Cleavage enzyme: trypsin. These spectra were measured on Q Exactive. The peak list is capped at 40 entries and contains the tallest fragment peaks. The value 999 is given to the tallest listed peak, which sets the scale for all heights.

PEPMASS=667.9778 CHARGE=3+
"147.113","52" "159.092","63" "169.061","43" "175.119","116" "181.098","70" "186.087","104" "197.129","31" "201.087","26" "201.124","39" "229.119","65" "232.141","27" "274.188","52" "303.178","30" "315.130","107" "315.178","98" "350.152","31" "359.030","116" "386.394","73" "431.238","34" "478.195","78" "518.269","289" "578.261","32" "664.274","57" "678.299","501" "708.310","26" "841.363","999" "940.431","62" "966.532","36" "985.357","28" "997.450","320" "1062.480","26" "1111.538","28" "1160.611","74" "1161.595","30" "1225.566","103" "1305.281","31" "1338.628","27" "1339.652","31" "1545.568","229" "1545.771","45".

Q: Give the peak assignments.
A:
mz,ion
175.119,y1
232.141,y2
303.178,y3
431.238,y4
518.269,y5
678.299,y6
841.363,y7
940.431,y8
997.450,y9
1225.566,y11
186.087,b2
315.130,b3
478.195,b4
664.274,b5
169.061,b2-NH3
201.087,int(AE)
201.124,int(ID-CO)
229.119,int(ID)
350.152,int(YW)
578.261,int(YWID)
159.092,imm(W)

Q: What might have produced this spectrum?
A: NAEYWIDLGVYC[Carbamidomethyl]SQAGR (almost certain)